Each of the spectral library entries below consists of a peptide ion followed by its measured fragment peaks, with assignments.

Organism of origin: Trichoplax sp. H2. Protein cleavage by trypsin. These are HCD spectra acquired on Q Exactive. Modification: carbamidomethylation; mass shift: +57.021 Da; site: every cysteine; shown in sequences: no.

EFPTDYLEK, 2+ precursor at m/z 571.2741
84.045	5	immonium E-18
84.081	6	immonium K-17
86.097	100	immonium L/I
86.105	1	?
96.756	4	?
101.071	5	?
102.055	4	a1
110.071	1	?
120.081	16	immonium F
129.102	8	y1-18
130.086	2	y1-17
136.076	11	immonium Y
147.113	6	y1
157.133	2	?
158.093	1	?
169.134	1	?
171.113	4	?
173.128	6	?
175.119	9	?
185.092	1	?
185.165	4	?
197.129	2	?
199.180	65	?
201.123	2	?
213.087	2	?
215.139	6	?
227.175	39	?
231.112	8	?
233.129	1	?
242.150	4	?
243.133	11	?
246.156	1	?
249.123	11	a2
258.145	2	y2-18
261.125	1	?
261.972	1	?
303.176	9	?
314.133	1	int. PTD
328.672	1	?
356.217	15	?
362.170	1	?
397.648	2	?
432.220	4	?
433.219	17	y7^2
441.307	2	?
469.302	2	?
543.256	2	?
546.963	1	?
560.279	13	?
582.211	2	?
583.215	2	?
632.290	1	?
667.326	2	y5
673.362	24	?
697.241	2	?
752.440	1	?
768.375	6	y6
786.446	13	?
794.288	4	?
817.401	2	?
865.422	6	y7
897.465	2	?
915.487	22	?
1028.569	1	?
Confidence in the match: very high, 98%

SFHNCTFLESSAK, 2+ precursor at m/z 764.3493
110.071	100	immonium H
111.054	6	?
120.081	7	immonium F
124.325	5	?
129.102	47	y1-18
130.087	9	y1-17
147.113	39	y1
207.112	32	a2
218.149	22	y2
225.099	6	?
234.144	7	?
245.072	5	?
252.108	13	int. HN
275.485	6	?
281.862	5	?
305.181	23	y3
314.994	5	?
354.156	34	b3-18
370.970	6	?
372.164	44	b3
392.214	31	y4
475.286	8	?
634.336	10	y6
638.784	7	y11-17^2
639.284	11	?
647.299	59	y11^2
647.798	61	y11^2+i
685.336	23	?
700.370	24	?
757.344	7	?
882.445	8	y8
1043.498	16	?
1136.481	9	b9
1156.538	40	y10
1157.523	24	?
Confidence in the match: very high, 99%